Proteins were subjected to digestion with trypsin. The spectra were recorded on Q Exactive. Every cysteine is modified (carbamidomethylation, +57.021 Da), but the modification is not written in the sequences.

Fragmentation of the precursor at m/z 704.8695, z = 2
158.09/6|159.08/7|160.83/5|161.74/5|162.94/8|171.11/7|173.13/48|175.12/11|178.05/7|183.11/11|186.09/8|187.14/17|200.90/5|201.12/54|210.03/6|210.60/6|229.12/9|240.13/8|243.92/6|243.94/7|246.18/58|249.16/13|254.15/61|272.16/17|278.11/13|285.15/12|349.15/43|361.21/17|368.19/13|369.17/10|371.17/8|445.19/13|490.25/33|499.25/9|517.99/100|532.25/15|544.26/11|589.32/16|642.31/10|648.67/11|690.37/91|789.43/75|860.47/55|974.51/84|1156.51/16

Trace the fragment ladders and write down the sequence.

Precursor (2+) at m/z 704.8695: neutral mass 1407.724 Da.

y ladder as read from the C-terminus, with water plus a proton (19.018) as the base:
y2 246.18: +227.16 = tentatively K + V, order unknown
y3 361.21: +115.03 = D
y4 490.25: +129.04 = E
y5 589.32: +99.07 = V
y6 690.37: +101.05 = T
y7 789.43: +99.06 = V
y8 860.47: +71.04 = A
y9 974.51: +114.04 = N
MH+ exceeds the last y ion by 434.22, corresponding to a gap of unknown composition

b series (read from the N-terminus; start 1.007, a proton):
b2 159.08: +158.07 = tentatively A + S, or G + T, order unknown
b3 272.16: +113.08 = L/I

The complement of y 974.51 lies 163.07 from b 272.16: Y

That gives <158.07>LYNAVTVED<227.16>; these steps do not settle the rest. Each L may be isoleucine.

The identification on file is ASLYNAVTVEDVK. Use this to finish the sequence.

158.07: AS, 158.069 by calculation
227.16: VK, 227.163 by calculation
The peptide's calculated mass is 1407.725 Da.

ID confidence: very high, 99%
Matched peaks: y6 (690.37), y9 (974.51), y7 (789.43), b3-H2O (254.15), y2 (246.18), y8 (860.47), int(SL) (201.12), int(SL-CO) (173.13), int(YNA) (349.15), y4 (490.25), y3 (361.21), b3 (272.16), y5 (589.32), b5-NH3 (532.25), int(YN) (278.11), int(TVED) (445.19), int(NAV) (285.15), int(SL-H2O) (183.11), int(VE) (229.12), int(NA) (186.09), b2 (159.08), int(AV) (171.11), int(NA-CO) (158.09)